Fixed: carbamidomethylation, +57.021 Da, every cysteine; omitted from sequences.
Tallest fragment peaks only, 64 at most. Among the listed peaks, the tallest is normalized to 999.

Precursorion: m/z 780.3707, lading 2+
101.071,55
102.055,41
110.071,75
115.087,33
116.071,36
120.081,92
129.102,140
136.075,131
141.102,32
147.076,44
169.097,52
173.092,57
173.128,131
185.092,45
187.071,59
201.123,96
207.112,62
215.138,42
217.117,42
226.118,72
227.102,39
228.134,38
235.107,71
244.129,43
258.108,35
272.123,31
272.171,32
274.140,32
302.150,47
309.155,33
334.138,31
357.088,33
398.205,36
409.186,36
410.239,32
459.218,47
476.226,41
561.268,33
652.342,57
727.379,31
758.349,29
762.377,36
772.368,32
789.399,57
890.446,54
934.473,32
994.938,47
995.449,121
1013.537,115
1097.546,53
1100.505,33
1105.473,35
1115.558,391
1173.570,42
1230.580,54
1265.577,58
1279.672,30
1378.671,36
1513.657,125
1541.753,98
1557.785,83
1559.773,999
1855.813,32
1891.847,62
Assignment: SLEDPQTHSNRIY
Estimated confidence: 90%
Modifications: none
Calculated monoisotopic mass: 1558.7376 Da
Error: -6.9 ppm
Intensity explained: 30%
Bonds covered: 9 of 12
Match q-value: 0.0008
Species: Mus musculus
Neutral mass: 1558.727 Da
Fragment ions:
101.071	imm. Q
102.055	imm. E
110.071	imm. H
136.075	imm. Y
173.128	a2
201.123	b2
652.342	y5
772.368	y6-NH3
789.399	y6
890.446	y7
995.449	b9
1097.546	y9-H2O
1115.558	y9
1230.580	y10
1265.577	b11
1378.671	b12

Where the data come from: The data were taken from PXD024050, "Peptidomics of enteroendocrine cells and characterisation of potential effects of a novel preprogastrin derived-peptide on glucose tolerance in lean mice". Sample organism: Mus musculus. No protease was added before measurement. Mass spectrometer used: Q Exactive.